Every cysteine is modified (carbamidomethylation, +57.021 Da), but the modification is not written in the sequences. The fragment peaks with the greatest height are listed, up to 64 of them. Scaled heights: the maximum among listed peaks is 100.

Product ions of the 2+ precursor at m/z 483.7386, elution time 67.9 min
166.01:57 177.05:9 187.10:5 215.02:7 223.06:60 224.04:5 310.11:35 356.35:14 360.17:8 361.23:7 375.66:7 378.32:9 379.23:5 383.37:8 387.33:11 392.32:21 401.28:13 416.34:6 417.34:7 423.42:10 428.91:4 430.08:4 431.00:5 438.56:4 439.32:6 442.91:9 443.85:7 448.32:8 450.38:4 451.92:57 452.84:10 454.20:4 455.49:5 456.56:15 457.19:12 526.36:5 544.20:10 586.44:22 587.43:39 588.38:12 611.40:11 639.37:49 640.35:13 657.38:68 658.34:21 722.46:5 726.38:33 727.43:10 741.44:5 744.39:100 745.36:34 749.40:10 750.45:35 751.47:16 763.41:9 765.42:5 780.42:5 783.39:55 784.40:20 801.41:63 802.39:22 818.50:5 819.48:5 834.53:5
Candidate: AFHTSLSGF
Match confidence: 99%
Calculated monoisotopic mass: 965.4607 Da
Bonds covered: 7 of 8
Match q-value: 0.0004
From protein: P110 membrane protein (p110, Q600G1)
Position in protein: 147-155
Specificity: one end was not made by the enzyme
Fragment ions: {"y_1": 166.01, "y_2": 223.06, "y_3": 310.11, "b_8^2": 401.28, "y_8^2": 448.32, "b_4": 457.19, "b_5-H2O": 526.36, "b_5": 544.20, "y_6": 611.40, "b_6-H2O": 639.37, "b_6-H2O iso1": 640.35, "b_6": 657.38, "b_6 iso1": 658.34, "b_7-H2O": 726.38, "b_7-H2O iso1": 727.43, "b_7": 744.39, "b_7 iso1": 745.36, "b_8-H2O": 783.39, "b_8-H2O iso1": 784.40, "b_8": 801.41, "b_8 iso1": 802.39}

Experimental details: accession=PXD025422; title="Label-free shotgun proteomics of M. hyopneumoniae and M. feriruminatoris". The study's record names Mesomycoplasma hyopneumoniae 232 and Mycoplasma feriruminatoris. Recorded for this sample: strain: 232; material: cells; medium: Hayflick medium without glucose with 0.5% sodium pyruvate; time: 48 h growth. Digestion protease: trypsin. Acquisition: CID on LTQ Orbitrap Velos. Fragments were measured at unit resolution, so match them within 0.5 m/z.